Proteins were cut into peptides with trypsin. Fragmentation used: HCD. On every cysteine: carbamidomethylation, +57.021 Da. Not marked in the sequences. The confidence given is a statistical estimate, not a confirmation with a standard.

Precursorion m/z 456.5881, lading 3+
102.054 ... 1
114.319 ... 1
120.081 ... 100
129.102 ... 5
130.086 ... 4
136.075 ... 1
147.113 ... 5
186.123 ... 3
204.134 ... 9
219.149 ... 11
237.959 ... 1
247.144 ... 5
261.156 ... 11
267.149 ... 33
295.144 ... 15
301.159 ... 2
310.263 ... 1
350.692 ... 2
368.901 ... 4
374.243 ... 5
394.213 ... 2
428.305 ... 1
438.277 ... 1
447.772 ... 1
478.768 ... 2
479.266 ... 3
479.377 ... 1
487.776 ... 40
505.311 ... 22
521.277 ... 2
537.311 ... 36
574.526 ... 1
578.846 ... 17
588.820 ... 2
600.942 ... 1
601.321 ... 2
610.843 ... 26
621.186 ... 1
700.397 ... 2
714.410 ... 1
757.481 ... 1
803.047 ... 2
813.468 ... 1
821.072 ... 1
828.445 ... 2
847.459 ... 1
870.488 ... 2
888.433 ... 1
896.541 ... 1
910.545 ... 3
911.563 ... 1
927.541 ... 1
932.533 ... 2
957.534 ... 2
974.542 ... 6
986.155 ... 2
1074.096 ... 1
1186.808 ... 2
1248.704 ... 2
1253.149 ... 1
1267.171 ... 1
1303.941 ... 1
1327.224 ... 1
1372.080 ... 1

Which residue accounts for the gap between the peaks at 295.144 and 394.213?
The peaks are 99.069 apart, matching valine (V) with residue mass 99.068.

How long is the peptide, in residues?
It has 12 residues.

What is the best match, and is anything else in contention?
FFVPRTVM[+15.9949]IGGK
Match probability: 99%

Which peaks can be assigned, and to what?
147.113 -> y1, 204.134 -> y2, 261.156 -> y3, 374.243 -> y4, 521.277 -> y5, 974.542 -> y9, 487.776 -> y9^2+, 537.311 -> y10^2+, 610.843 -> y11^2+, 295.144 -> b2, 394.213 -> b3, 129.102 -> y1-H2O, 130.086 -> y1-NH3, 186.123 -> y2-H2O, 910.545 -> y9-CH4SO, 478.768 -> y9-H2O^2+, 479.266 -> y9-NH3^2+, 505.311 -> y10-CH4SO^2+, 578.846 -> y11-CH4SO^2+, 267.149 -> a2, 219.149 -> internal FV-CO, 247.144 -> internal FV, 120.081 -> imm F